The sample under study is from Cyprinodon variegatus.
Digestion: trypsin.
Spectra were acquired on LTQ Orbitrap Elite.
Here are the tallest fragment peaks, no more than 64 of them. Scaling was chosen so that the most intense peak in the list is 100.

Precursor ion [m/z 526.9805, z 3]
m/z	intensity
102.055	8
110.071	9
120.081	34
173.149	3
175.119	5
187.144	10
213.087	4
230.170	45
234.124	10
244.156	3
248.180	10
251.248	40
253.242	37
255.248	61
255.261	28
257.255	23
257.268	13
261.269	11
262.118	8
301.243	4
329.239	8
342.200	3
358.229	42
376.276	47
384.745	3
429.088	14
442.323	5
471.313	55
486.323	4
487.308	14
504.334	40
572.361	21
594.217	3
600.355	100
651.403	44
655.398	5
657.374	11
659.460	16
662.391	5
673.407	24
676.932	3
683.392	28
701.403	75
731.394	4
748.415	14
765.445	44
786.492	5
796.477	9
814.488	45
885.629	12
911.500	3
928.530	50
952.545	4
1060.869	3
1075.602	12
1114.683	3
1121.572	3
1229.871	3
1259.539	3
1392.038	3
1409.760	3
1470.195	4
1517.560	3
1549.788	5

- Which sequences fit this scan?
  (tmt)-GALETINFQK(tmt) (high, 99%)

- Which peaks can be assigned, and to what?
  y1+ 376.276
y2+ 504.334
y3+ 651.403
y4+ 765.445
b2+ 358.229
b3+ 471.313
b4+ 600.355
b5+ 701.403
b6+ 814.488
b7+ 928.530
b8+ 1075.602
y2-H2O+ 486.323
y2-NH3+ 487.308
y2-NH3++ 244.156
y4-NH3+ 748.415
b5-H2O+ 683.392
b6-H2O+ 796.477
b7-NH3+ 911.500
a4+ 572.361
a5+ 673.407
a6+ 786.492
int NF-CO 234.124
int NF 262.118
immonium E 102.055
immonium F 120.081
intact tag 230.170

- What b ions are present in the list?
  b2, b3, b4, b5, b6, b7 and b8.

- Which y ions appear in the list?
  y1, y2, y3 and y4.

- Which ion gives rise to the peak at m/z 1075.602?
  The peak at m/z 1075.602 comes from b8+, that is, the first 8 residues (GALETINF), charge 1+.

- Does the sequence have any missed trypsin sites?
  No missed sites.